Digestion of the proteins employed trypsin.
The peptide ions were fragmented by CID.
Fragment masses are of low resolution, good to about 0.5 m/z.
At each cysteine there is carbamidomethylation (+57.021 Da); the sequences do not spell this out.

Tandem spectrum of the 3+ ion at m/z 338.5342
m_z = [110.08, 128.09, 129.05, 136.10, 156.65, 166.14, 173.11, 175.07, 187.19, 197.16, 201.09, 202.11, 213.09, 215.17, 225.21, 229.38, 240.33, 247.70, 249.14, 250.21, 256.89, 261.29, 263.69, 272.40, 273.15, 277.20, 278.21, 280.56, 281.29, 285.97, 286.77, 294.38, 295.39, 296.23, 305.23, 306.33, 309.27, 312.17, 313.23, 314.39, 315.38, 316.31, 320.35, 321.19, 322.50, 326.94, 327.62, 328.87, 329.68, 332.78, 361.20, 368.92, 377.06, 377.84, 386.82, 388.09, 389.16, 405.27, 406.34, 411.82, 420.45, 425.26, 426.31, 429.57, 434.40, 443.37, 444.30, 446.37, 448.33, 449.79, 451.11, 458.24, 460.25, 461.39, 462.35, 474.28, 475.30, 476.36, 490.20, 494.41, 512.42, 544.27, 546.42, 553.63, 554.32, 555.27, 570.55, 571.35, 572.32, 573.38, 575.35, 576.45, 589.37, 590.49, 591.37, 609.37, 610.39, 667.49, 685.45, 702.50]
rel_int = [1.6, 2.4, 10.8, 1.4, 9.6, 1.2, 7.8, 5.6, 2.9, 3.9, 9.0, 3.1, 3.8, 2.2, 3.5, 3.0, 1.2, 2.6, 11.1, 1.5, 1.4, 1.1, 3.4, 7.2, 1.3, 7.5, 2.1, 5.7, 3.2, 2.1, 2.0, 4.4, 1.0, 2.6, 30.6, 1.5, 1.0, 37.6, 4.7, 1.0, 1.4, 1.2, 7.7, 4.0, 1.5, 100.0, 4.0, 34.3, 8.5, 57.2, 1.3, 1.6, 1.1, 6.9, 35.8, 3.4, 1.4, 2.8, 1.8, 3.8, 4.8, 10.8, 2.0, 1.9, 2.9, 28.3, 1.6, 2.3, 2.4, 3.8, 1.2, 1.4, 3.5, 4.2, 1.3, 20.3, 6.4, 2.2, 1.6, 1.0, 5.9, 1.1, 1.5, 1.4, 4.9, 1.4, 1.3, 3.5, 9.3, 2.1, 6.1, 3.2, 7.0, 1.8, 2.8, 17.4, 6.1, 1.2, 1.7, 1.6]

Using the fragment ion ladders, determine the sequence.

Converting the precursor at m/z 338.5342 (3+) to neutral mass gives 1012.581 Da.

y-ion series, C-terminus onward, starting at 19.018 (water plus a proton):
y1 175.07: +156.05 = R
y2 312.17: +137.10 = H
y3 425.26: +113.09 = L/I
y4 512.42: +87.16 = S
y5 609.37: +96.95 = P
Step from the last y ion to MH+: 404.22 = an unresolved gap

b series | from N-terminus | start H+ (1.007):
b ion 405.27: +404.26 = an unresolved gap
b ion 589.37: +184.10 = maybe A + L/I, or P + S; order not shown
From the end of the b ladder to the whole peptide (MH+, less water): 406.21 = an unresolved gap

The steps fix [gap 404.26]PSLHR, where a mass stands for residues that they leave open. Read L as L or I.

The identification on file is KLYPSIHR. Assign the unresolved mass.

Gap 404.26 -> KLY (404.242)
Peptide mass: 1012.582 Da (calculated).

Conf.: near certain, 99%
Fragment ions:
* 156.65 = y2²⁺
* 175.07 = y1
* 305.23 = y5²⁺
* 312.17 = y2
* 332.78 = precursor-H2O³⁺
* 386.82 = y6²⁺
* 405.27 = b3
* 425.26 = y3
* 426.31 = y3+i
* 443.37 = y7²⁺
* 512.42 = y4
* 572.32 = b5-NH3
* 573.38 = b5-NH3+i
* 589.37 = b5
* 590.49 = b5+i
* 609.37 = y5
* 610.39 = y5+i